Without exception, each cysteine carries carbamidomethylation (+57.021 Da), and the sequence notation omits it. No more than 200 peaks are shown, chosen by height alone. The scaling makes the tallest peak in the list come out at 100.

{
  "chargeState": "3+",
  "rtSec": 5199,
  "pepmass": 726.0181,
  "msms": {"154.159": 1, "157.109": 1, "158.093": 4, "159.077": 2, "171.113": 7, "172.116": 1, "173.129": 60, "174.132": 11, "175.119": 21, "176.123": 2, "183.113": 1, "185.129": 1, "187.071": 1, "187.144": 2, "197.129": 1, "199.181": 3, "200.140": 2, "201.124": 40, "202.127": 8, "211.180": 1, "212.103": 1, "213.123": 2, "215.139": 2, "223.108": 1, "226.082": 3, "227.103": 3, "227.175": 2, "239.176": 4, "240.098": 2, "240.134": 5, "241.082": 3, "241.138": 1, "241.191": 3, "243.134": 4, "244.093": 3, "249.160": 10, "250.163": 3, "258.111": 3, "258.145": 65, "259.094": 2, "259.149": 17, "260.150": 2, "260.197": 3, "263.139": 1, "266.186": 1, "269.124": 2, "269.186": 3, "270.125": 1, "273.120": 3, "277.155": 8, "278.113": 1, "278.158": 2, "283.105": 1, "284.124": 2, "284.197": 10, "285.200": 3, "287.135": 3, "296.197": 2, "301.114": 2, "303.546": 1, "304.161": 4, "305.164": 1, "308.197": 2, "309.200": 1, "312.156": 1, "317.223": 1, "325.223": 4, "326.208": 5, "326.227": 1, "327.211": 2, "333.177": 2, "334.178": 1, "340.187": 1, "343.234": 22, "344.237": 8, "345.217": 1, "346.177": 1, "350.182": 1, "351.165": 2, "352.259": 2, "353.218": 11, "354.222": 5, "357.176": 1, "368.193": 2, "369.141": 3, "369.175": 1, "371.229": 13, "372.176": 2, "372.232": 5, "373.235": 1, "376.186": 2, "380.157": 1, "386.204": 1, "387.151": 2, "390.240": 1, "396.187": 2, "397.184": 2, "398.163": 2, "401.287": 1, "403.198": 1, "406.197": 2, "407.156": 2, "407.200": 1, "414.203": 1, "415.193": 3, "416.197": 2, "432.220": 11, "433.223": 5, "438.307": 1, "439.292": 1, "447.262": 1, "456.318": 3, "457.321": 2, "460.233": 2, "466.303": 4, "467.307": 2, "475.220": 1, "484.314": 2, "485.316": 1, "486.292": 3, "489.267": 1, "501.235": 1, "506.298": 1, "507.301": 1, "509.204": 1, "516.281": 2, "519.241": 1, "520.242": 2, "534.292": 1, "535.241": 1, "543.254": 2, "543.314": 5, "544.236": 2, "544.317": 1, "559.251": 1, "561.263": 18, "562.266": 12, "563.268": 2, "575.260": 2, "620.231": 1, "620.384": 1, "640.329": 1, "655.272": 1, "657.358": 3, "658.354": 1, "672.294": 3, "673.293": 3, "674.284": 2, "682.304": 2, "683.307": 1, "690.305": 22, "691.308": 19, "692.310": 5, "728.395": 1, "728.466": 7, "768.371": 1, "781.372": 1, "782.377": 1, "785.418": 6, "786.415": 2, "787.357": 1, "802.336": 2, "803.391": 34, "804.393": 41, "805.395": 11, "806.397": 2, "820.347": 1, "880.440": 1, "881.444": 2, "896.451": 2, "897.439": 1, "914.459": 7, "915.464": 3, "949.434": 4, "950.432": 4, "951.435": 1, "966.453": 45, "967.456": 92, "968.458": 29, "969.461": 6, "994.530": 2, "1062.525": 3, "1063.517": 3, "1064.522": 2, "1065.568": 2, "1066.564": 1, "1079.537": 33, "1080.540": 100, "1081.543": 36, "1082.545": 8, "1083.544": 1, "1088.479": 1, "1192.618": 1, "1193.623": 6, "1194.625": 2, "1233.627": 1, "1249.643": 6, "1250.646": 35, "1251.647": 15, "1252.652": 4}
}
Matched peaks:
* 260.197 = y2 +IK
* 486.292 = y4 +PE
* 543.314 = y5 +G
* 657.358 = y6 +N
* 728.395 = y7 +A
* 785.418 = y8 +G
* 914.459 = y9 +E
* 244.093 = b2 +EN
* 301.114 = b3 +G
* 414.203 = b4 +L
* 820.347 = b7 +YNE
* 371.229 = y3-H2O
* 640.329 = y6-NH3
* 896.451 = y9-H2O
* 897.439 = y9-NH3
* 226.082 = b2-H2O
* 283.105 = b3-H2O
* 396.187 = b4-H2O
* 559.251 = b5-H2O
* 673.293 = b6-H2O
* 674.284 = b6-NH3
* 802.336 = b7-H2O
* 273.120 = a3
* 372.232 = y3-H2O M+1
* 373.235 = y3-H2O M+2
* 544.317 = y5 M+1
* 786.415 = y8 M+1
* 915.464 = y9 M+1
Candidate: ENGLYNEIDTIEGANGPEIK
Probability: 0.90
Formula: C93H146N24O36
Calculated monoisotopic mass: 2175.0332 Da
Protein: Putative pyridoxal phosphate-dependent acyltransferase (SAV0550, P60121)
Location: 18-37
Precursor neutral mass: 2175.032 Da
Residues the ladder does not order: E1-N2, Y5-E7, I8-I11, P17-E18, I19-K20
Likely also present: SANIALVVYADGEK (2+), giving b2 159.077, y3 333.177, b4 386.204, y5 519.241, y6 682.304, y7 781.372, y8 880.440

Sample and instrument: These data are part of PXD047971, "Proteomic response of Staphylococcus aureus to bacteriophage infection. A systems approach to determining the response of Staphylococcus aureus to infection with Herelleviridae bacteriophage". The biological material was derived from Staphylococcus aureus. Cells were lysed with lysostaphin and deoxycholate, reduced with TCEP, alkylated with chloroacetamide, precipitated with chloroform-methanol, digested with trypsin and desalted on C18. Analysis was by nanoLC reversed-phase C18 on a Q Exactive HF-X with nano-ESI. Sample details: strain: SA191REV (sequence type 239); material: cells; medium: LB. Protease for the digest: trypsin.